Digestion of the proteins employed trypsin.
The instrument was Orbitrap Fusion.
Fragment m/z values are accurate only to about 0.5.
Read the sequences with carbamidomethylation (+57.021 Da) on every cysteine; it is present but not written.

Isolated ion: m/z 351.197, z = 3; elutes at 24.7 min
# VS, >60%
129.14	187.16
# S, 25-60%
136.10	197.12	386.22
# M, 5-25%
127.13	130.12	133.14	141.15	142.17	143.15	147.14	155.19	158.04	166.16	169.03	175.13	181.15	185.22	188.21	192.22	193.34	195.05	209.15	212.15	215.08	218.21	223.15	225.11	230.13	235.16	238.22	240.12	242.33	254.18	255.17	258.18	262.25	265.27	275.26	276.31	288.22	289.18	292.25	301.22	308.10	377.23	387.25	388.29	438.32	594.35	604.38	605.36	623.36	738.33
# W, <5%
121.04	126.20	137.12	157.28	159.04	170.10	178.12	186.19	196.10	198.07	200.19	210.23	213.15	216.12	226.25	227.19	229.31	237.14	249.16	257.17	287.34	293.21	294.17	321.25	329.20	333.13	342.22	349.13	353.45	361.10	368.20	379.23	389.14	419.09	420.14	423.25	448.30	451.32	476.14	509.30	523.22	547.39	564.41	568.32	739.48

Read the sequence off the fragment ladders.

Precursor m/z 351.197, charge 3+, neutral mass 1050.569 Da.

For the y series, read from the C-terminus and start from water plus a proton (19.018):
y1 147.14: +128.12 = K/Q
y2 275.26: +128.12 = K/Q
y3 438.32: +163.06 = Y
y4 509.30: +70.98 = A
y5 623.36: +114.06 = N
y6 738.33: +114.97 = D
Remaining mass between the last y ion and MH+: 313.25 = a gap of unknown composition

These steps get as far as <313.25>DNAY(K/Q)(K/Q), leaving the gaps open.

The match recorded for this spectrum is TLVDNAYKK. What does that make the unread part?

TLV weighs 313.200, for the gap of 313.25.
Whole peptide: calculated 1050.571 Da, measured 1050.569.

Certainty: 99%
Assignments: y1-H2O 129.14 | immonium Y 136.10 | y1 147.14 | a2 187.16 | b2-H2O 197.12 | b2 or b4++ 215.08 | y2-NH3 258.18 | y2 275.26 | y3 438.32 | y4 509.30 | y5 623.36 | y6 738.33 | y6 13C 739.48